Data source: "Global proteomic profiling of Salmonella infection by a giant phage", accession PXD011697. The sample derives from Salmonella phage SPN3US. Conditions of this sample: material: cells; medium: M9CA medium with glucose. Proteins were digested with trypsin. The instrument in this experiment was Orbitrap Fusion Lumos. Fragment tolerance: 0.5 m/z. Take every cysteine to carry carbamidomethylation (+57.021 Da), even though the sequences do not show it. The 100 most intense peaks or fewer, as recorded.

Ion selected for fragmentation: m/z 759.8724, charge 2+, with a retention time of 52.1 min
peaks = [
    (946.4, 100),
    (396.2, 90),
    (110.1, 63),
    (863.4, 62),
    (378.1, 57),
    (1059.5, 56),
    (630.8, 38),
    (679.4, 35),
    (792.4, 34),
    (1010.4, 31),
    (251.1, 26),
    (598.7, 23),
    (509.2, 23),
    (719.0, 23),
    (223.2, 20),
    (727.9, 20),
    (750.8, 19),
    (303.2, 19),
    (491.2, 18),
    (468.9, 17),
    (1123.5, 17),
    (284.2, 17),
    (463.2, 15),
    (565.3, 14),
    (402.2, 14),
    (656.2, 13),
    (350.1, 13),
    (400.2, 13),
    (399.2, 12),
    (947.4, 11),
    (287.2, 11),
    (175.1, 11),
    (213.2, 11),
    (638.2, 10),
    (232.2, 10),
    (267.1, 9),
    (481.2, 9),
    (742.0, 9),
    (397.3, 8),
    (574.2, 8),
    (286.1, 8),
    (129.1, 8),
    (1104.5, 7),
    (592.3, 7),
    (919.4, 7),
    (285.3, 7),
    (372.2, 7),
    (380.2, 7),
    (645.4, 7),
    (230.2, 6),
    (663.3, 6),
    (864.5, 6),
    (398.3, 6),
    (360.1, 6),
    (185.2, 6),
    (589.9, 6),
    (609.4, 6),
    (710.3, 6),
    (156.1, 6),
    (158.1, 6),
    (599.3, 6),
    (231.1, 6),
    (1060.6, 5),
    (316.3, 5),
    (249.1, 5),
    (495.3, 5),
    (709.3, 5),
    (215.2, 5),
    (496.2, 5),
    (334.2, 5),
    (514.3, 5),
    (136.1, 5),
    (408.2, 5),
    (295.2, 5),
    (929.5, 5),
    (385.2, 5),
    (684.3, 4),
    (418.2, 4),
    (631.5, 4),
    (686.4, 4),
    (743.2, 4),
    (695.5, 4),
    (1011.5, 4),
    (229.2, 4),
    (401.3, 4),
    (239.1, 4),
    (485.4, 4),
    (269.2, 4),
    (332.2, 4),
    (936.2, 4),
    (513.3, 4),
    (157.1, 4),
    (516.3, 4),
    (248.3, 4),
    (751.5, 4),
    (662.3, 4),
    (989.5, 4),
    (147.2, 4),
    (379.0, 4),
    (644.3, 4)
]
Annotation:
- 175.1: y1 +R
- 232.2: y2 +G
- 303.2: y3 +A
- 402.2: y4 +V
- 565.3: y5 +Y
- 679.4: y6 +N
- 792.4: y7 +L
- 863.4: y8 +A
- 1010.4: y9 +M[+15.9949]
- 1123.5: y10 +L
- 630.8: y11 2+ +H
- 396.2: b3 +EEH
- 509.2: b4 +L
- 656.2: b5 +M[+15.9949]
- 158.1: y1-NH3
- 286.1: y3-NH3
- 385.2: y4-NH3
- 662.3: y6-NH3
- 378.1: b3-H2O
- 491.2: b4-H2O
- 638.2: b5-H2O
- 709.3: b6-H2O
- 481.2: a4
- 750.8: precursor-H2O 2+
- 110.1: imm H
- 136.1: imm Y
- 379.0: b3-H2O M+1
- 397.3: b3 M+1
- 864.5: y8 M+1
- 1011.5: y9 M+1
Peptide candidates:
* EEHLM[+15.9949]ALNYVAGR (0.99)
PTMs: oxidation on M5; Error: +0.4 ppm; Bond coverage: 11 of 12; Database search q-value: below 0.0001; Measured neutral mass: 1517.730 Da